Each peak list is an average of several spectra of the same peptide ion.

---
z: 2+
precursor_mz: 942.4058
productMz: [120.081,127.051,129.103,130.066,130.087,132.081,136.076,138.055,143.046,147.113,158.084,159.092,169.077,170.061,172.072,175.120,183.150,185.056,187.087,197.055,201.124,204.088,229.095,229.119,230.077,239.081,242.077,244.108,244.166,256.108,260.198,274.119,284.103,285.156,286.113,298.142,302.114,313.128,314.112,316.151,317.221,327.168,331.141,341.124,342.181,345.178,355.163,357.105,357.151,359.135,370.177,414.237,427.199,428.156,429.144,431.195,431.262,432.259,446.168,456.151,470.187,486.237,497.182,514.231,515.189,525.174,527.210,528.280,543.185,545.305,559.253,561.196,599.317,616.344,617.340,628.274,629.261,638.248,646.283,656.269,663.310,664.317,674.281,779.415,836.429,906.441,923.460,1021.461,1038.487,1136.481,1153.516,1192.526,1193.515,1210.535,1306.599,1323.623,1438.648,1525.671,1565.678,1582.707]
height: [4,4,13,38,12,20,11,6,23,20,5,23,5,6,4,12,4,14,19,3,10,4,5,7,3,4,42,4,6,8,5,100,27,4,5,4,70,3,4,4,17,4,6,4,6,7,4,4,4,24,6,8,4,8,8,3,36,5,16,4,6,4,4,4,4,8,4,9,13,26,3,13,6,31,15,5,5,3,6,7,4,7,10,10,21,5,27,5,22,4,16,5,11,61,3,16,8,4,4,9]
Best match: DWGSDLGDDSGYANNGIK (0.99)
Backbone bonds with an ion: 16 of 17
Fragment assignments:
y(1)+ 147.11
y(2)+ 260.20
y(3)+ 317.22
y(4)+ 431.26
y(5)+ 545.31
y(6)+ 616.34
y(7)+ 779.42
y(8)+ 836.43
y(9)+ 923.46
y(10)+ 1038.49
y(11)+ 1153.52
y(12)+ 1210.54
y(13)+ 1323.62
y(14)+ 1438.65
y(15)+ 1525.67
y(16)+ 1582.71
b(2)+ 302.11
b(3)+ 359.14
b(4)+ 446.17
b(5)+ 561.20
b(6)+ 674.28
y(1)-H2O+ 129.10
y(1)-NH3+ 130.09
y(4)-NH3+ 414.24
y(5)-NH3+ 528.28
y(6)-NH3+ 599.32
y(9)-NH3+ 906.44
y(10)-NH3+ 1021.46
y(11)-NH3+ 1136.48
y(12)-H2O+ 1192.53
y(12)-NH3+ 1193.52
y(13)-NH3+ 1306.60
y(16)-NH3+ 1565.68
b(2)-H2O+ 284.10
b(3)-H2O+ 341.12
b(4)-H2O+ 428.16
b(5)-H2O+ 543.19
b(6)-H2O+ 656.27
a(2)+ 274.12
a(3)+ 331.14
a(6)+ 646.28
int. NG 172.07
int. DL-CO 201.12
int. NN 229.10
int. DL 229.12
int. WG 244.11
int. NGI 285.16
int. NNG 286.11
int. SDL-H2O 298.14
int. SDL 316.15
int. ANNG 357.15
imm. Y 136.08
imm. W 159.09
y(4)+ M+1 432.26
y(6)+ M+1 617.34

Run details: The sample was obtained from Escherichia coli. The peptide ions were fragmented by HCD.